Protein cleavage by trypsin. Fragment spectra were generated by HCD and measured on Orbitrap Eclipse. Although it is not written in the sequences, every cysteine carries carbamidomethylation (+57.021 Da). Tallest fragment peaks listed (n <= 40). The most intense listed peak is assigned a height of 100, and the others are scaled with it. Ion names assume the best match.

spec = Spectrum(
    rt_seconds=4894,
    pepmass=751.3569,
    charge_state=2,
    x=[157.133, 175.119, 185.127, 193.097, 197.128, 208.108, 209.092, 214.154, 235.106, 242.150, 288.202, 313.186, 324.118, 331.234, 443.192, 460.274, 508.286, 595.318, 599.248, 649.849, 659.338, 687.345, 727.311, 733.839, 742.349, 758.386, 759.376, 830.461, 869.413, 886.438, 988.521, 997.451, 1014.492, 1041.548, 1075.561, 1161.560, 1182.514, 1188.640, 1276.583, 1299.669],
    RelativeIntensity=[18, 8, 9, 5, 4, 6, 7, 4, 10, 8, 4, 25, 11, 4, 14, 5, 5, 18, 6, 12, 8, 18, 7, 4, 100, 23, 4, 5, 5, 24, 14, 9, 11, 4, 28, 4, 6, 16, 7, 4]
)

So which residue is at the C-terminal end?
That is arginine (R).

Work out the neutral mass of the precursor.
1500.699 Da. Working: subtract the proton mass 1.00728 from the m/z, then multiply by 2.

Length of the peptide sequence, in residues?
A total of 12 residues.

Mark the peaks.
  175.119 y1
  208.108 b2-H2O
  209.092 b2-NH3
  288.202 y2
  324.118 b3-NH3
  508.286 y4
  595.318 y5
  599.248 b5-NH3
  727.311 b6-NH3
  742.349 p-H2O++
  758.386 y6
  869.413 y7-NH3
  886.438 y7
  1014.492 y8
  1161.560 y9
  1276.583 y10

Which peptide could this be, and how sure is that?
QPDFQQYSGYLR
Confidence: 99%
Close rivals: none in contention
Further peaks fit a co-eluting peptide: AIQLSGTEQLEALK, 2+, precursor 750.92. Ions: b2 185.127, b3 313.186, y3 331.234, y4 460.274, y7 830.461, y9 988.521, b10 1041.548, y10 1075.561, y11 1188.640